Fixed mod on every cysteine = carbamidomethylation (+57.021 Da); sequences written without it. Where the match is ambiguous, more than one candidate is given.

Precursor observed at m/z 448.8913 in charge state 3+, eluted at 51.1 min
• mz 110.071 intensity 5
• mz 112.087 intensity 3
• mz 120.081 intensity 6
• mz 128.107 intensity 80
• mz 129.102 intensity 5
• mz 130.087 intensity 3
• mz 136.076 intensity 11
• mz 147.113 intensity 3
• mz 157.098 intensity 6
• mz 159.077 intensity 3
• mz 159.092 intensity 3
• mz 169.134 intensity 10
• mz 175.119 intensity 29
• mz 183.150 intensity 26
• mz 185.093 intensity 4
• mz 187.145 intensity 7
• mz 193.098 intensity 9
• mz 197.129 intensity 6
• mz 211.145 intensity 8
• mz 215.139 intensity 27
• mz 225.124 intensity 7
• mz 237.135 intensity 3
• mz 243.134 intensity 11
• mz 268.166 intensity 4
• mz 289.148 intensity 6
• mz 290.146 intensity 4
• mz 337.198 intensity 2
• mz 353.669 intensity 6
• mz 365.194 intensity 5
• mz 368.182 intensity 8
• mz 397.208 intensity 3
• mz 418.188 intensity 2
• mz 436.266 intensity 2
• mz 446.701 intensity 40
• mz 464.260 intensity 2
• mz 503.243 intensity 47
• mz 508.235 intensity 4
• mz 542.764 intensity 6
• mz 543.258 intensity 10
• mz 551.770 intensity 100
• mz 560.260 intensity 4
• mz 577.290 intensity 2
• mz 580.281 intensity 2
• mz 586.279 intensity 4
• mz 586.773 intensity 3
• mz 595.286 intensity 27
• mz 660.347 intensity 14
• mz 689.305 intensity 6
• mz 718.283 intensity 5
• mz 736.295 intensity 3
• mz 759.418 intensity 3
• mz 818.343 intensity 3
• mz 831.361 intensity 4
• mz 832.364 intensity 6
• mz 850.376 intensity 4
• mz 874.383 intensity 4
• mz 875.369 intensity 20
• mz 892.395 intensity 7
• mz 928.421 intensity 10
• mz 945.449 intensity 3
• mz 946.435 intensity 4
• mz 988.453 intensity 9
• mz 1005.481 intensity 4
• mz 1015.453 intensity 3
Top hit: (ac)-LSPLGEEMRDR
Chance of being right: 0.99
Modifications: acetylation on the N-terminus
Calculated monoisotopic mass: 1343.6503 Da
Protein: Apolipoprotein A-I (APOA1, P02647)
Position in protein: 165-175
Fragment ions: 175.119 (y1) | 290.146 (y2) | 577.290 (y4) | 289.148 (y4²⁺) | 353.669 (y5²⁺) | 418.188 (y6²⁺) | 892.395 (y7) | 446.701 (y7²⁺) | 1005.481 (y8) | 503.243 (y8²⁺) | 551.770 (y9²⁺) | 368.182 (y9³⁺) | 595.286 (y10²⁺) | 243.134 (b2) | 560.260 (y4-NH3) | 689.305 (y5-NH3) | 818.343 (y6-NH3) | 874.383 (y7-H2O) | 875.369 (y7-NH3) | 988.453 (y8-NH3) | 542.764 (y9-H2O²⁺) | 543.258 (y9-NH3²⁺) | 586.279 (y10-H2O²⁺) | 586.773 (y10-NH3²⁺) | 225.124 (b2-H2O) | 128.107 (a1) | 215.139 (a2) | 157.098 (int SP-CO) | 183.150 (int PL-CO) | 185.093 (int SP) | 211.145 (int PL) | 268.166 (int PLG) | 397.208 (int PLGE) | 112.087 (Imm-R-NH3)

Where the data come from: Sample source (organism): Homo sapiens. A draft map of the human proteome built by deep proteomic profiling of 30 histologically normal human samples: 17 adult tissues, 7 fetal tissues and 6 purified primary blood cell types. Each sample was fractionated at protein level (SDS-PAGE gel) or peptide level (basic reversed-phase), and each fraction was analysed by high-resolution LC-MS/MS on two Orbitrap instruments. Sample details: clinical group: histologically normal; time: adult; material: prostate; extract: SDS-PAGE gel protein fractionation; method: gel fractionation, LTQ Orbitrap Elite; fraction: 19. Proteins were proteolysed with trypsin. Note that fragmentation was by HCD.